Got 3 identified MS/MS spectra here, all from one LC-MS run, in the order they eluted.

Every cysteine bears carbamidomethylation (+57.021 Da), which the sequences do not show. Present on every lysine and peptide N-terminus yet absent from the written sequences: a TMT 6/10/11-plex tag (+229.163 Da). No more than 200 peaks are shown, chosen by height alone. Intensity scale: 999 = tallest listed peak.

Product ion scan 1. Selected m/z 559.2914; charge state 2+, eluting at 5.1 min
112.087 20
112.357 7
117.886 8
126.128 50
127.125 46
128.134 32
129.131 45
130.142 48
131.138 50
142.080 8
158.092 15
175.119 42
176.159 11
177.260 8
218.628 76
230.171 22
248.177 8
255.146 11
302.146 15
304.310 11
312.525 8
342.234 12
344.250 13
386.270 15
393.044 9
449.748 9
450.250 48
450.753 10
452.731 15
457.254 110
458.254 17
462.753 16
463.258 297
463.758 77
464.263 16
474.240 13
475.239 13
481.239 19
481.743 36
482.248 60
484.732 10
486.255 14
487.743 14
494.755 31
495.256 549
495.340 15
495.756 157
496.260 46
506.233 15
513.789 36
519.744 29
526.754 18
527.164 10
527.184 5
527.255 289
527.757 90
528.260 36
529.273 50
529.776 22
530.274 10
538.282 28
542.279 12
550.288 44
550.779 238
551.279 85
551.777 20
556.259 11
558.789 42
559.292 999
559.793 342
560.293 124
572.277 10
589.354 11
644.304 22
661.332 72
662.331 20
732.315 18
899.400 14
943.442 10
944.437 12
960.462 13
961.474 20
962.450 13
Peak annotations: 175.119: y1 +R, 457.254: y5, 572.277: y6 +D, 732.315: y7 +C, 386.270: b1 +R, 661.332: b3 +CD, 158.092: y1-NH3, 255.146: y2-NH3, 529.273: b2-NH3, 644.304: b3-NH3, 550.288: precursor-H2O²⁺, 550.779: precursor-NH3²⁺, 559.292: precursor²⁺, 112.087: immonium R-NH3, 230.171: tag ion, 126.128: tag reporter, 127.125: tag reporter, 128.134: tag reporter, 129.131: tag reporter, 130.142: tag reporter, 131.138: tag reporter, 458.254: y5+i, 530.274: b2-NH3+i, 551.279: precursor-NH3²⁺+i, 551.777: precursor-NH3²⁺+2i, 559.793: precursor²⁺+i, 560.293: precursor²⁺+2i, 662.331: b3+i
Peptide call: RCDAGGPR
Match confidence: high
Alternative assignments: nothing close

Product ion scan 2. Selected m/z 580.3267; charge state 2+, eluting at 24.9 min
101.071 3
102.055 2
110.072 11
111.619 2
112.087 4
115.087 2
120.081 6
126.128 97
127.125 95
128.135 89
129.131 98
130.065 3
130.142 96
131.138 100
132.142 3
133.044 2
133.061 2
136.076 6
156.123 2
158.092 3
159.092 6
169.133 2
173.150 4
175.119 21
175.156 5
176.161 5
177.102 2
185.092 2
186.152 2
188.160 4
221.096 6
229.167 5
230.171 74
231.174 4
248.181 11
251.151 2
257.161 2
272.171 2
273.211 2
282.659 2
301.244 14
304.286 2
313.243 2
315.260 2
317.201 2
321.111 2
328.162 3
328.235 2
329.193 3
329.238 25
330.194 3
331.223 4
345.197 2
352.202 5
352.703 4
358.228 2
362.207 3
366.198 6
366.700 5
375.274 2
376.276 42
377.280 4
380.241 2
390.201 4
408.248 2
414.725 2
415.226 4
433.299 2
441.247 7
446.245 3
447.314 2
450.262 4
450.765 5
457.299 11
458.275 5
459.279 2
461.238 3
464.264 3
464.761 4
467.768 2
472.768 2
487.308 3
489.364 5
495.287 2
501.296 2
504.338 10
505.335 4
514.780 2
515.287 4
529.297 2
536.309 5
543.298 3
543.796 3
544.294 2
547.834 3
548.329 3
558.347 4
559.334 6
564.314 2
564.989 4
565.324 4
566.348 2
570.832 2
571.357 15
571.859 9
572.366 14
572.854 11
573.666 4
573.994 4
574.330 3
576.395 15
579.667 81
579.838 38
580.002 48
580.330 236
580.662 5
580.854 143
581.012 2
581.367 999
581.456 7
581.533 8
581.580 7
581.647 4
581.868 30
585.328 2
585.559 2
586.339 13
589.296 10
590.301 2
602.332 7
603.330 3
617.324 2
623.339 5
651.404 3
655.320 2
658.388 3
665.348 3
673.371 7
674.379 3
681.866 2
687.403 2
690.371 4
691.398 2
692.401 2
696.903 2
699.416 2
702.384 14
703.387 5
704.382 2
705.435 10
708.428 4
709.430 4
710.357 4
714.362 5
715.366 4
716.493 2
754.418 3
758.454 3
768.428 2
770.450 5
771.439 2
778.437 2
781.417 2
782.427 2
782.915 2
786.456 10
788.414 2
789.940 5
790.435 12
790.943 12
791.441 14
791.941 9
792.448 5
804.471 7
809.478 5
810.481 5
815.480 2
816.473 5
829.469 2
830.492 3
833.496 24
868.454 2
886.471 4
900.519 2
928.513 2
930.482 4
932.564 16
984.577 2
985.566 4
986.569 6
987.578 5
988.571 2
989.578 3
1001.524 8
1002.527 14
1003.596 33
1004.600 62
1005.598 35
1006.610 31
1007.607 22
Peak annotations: 175.119: y1 +R, 458.275: y4 +PSV, 571.357: y5 +L, 699.416: y6 +Q, 770.450: y7 +A, 390.201: b1 +C, 461.238: b2 +A, 589.296: b3 +Q, 702.384: b4 +L, 886.471: b6 +PS, 158.092: y1-NH3, 257.161: y2-NH3, 441.247: y4-NH3, 781.417: b5-H2O, 868.454: b6-H2O, 362.207: a1, 580.330: precursor²⁺, 101.071: immonium Q, 112.087: immonium R-NH3, 133.044: immonium C(cam), 230.171: tag ion, 126.128: tag reporter, 127.125: tag reporter, 128.135: tag reporter, 129.131: tag reporter, 130.142: tag reporter, 131.138: tag reporter, 132.142: tag reporter+i, 231.174: tag ion+i, 459.279: y4+i, 590.301: b3+i, 703.387: b4+i, 782.427: b5-H2O+i
Peptide call: CAQLPSVR
Match confidence: high
Alternative assignments: nothing close

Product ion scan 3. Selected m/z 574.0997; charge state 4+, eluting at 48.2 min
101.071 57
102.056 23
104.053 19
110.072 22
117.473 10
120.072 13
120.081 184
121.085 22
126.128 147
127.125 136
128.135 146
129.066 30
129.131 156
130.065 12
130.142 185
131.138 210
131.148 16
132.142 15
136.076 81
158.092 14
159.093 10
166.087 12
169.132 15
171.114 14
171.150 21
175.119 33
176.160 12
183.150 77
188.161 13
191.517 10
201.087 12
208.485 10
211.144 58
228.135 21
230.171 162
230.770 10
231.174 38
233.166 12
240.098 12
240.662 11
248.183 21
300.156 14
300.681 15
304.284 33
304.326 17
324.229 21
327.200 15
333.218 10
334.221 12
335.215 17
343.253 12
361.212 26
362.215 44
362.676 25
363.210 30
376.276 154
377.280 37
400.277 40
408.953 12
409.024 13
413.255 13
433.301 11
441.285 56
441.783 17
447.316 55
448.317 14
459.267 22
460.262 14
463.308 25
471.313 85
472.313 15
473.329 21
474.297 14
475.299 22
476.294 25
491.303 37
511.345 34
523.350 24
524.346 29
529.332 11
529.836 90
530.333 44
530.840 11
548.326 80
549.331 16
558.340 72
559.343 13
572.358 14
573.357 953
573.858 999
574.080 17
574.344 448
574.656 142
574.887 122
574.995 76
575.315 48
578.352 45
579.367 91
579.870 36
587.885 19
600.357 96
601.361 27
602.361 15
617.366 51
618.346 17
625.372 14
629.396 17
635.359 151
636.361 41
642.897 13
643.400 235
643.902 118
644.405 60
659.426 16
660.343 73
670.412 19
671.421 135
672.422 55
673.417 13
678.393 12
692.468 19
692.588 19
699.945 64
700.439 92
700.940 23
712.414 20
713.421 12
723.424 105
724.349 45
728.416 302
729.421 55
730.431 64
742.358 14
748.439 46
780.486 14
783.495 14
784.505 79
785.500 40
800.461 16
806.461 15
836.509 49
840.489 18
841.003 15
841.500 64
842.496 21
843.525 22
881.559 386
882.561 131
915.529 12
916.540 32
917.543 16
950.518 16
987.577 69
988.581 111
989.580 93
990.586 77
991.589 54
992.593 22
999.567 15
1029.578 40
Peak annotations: 376.276: y1 +K, 491.303: y2 +D, 548.326: y3 +G, 635.359: y4 +S, 748.439: y5 +I, 529.836: b6²⁺, 579.367: b7²⁺ +V, 643.400: b8²⁺ +Q, 699.945: b9²⁺ +L, 730.431: y5-H2O, 300.156: int. VAE, 101.071: immonium Q, 102.056: immonium E, 120.081: immonium F, 230.171: tag ion, 126.128: tag reporter, 127.125: tag reporter, 128.135: tag reporter, 129.131: tag reporter, 130.142: tag reporter, 131.138: tag reporter, 131.148: tag reporter, 121.085: immonium F+i, 132.142: tag reporter+i, 231.174: tag ion+i, 377.280: y1+i, 530.333: b6²⁺+i, 530.840: b6²⁺+2i, 549.331: y3+i, 579.870: b7²⁺+i, 636.361: y4+i, 643.902: b8²⁺+i, 644.405: b8²⁺+2i
Peptide call: KVAETAVQLFISGDK
Match confidence: very high
Alternative assignments: nothing close
Further peaks fit a co-eluting peptide: AVAEQIPLLVQGVR/3 at m/z 574.69, with 175.119: y1, 400.277: b2, 459.267: y4, 471.313: b3, 558.340: y5, 600.357: b4, 671.421: y6, 728.416: b5, 784.505: y7, 841.500: b6, 881.559: y8

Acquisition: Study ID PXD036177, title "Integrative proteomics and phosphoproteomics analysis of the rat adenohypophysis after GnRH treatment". The sample comes from Rattus norvegicus. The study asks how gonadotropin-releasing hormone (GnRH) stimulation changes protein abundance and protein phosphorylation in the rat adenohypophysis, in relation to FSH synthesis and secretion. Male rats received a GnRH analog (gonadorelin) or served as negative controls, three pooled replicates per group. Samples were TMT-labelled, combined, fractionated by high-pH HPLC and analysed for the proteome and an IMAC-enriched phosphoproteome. The sample: material: adenohypophysis; multiplexed conditions: negative control and GnRH (gonadorelin) treated. Cleaved with trypsin. Recorded with HCD fragmentation (instrument: Q Exactive HF).